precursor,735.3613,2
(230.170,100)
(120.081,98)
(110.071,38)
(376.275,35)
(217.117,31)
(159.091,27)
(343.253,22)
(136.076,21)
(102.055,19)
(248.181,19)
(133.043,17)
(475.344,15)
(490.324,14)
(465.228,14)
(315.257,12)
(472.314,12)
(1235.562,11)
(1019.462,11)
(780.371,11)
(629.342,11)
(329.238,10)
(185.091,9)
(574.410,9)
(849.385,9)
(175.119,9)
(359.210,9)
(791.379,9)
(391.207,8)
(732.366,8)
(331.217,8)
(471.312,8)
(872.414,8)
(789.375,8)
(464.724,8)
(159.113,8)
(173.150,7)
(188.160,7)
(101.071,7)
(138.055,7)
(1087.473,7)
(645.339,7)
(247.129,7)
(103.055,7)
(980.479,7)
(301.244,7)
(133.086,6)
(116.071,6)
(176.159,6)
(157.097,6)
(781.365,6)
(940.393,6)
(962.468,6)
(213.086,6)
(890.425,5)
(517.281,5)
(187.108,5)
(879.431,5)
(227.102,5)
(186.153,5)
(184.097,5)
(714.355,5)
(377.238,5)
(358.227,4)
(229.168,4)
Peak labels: imm E 102.055 | imm F 120.081 | imm C(cam) 133.043 | tag ion 230.170 | a1 301.244 | b1 329.238 | a3 472.314 | b4 629.342 | b5 789.375 | b6-H2O 872.414 | b6 890.425 | b7 1019.462 | b9-H2O 1235.562
Assignment: [TMT6plex]-VNGEC[Carbamidomethyl]TEFSVV
Est. probability: 65%
Neutral mass: 1468.708 Da

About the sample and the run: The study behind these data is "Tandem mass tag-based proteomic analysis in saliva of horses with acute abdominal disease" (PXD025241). Sample: Equus caballus. Recorded for this sample: material: saliva; mixed conditions: acute abdominal disease and healthy horses with pooled internal standard. The digestion used trypsin. Recorded on Q Exactive Plus.